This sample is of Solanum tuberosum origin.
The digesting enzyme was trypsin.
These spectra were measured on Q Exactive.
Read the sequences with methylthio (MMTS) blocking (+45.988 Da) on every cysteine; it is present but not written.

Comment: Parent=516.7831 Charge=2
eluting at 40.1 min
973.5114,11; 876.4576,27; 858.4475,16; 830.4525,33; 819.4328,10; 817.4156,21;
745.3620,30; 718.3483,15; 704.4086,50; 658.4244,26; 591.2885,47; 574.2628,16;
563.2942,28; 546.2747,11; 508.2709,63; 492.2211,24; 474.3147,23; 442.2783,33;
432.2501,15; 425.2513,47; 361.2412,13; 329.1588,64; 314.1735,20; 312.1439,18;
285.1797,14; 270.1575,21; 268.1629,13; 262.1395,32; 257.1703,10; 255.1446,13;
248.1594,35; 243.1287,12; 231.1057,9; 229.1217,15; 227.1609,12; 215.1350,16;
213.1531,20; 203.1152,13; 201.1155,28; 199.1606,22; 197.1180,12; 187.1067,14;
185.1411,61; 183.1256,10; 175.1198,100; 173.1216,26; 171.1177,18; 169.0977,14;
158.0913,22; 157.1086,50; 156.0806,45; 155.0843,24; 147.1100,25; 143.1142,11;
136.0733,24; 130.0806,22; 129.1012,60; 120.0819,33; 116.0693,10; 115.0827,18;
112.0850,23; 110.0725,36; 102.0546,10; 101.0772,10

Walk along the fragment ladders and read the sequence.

The neutral mass calculated from the precursor m/z 516.7831 and charge 2+ is 1031.552 Da.

y series (read from the C-terminus; start 19.018, water plus a proton):
y1 175.1198: +156.1020 = R
y? 442.2783: +267.1585 = an unread stretch
y? 704.4086: +262.1303 = maybe V + Y; order not shown
y? 819.4328: +115.0242 = D
y? 876.4576: +57.0248 = G
Beyond the last y ion, up to the whole peptide (MH+): 156.10 = R

The b ladder begins at 1.007 (a proton) and is read from the N-terminus:
b? 329.1588: +328.1515 = an unread stretch
b? 492.2211: +163.0623 = Y
b? 591.2885: +99.0674 = V
b? 745.3620: +154.0735 = maybe G + P; order not shown
b? 858.4475: +113.0855 = L/I
Going from the last b ion to the whole peptide (MH+ minus water): 156.10 = R

Putting the steps together: RGDYV(154.0735 Da)LR. This is not a full sequence. Any L could be I.

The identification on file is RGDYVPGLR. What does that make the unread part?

PG weighs 154.074, for the gap of 154.0735.
The peptide's calculated mass is 1031.551 Da.

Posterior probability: 0.99
Fragment ions:
136.0733: Imm-Y
157.1086: y1-18
158.0913: y1-17
175.1198: y1
329.1588: b3
425.2513: y4-17
442.2783: y4
492.2211: b4
508.2709: precursor-17(2+)
563.2942: a5
574.2628: b5-17
591.2885: b5
704.4086: y6
745.3620: b7
819.4328: y7
830.4525: a8
858.4475: b8
876.4576: y8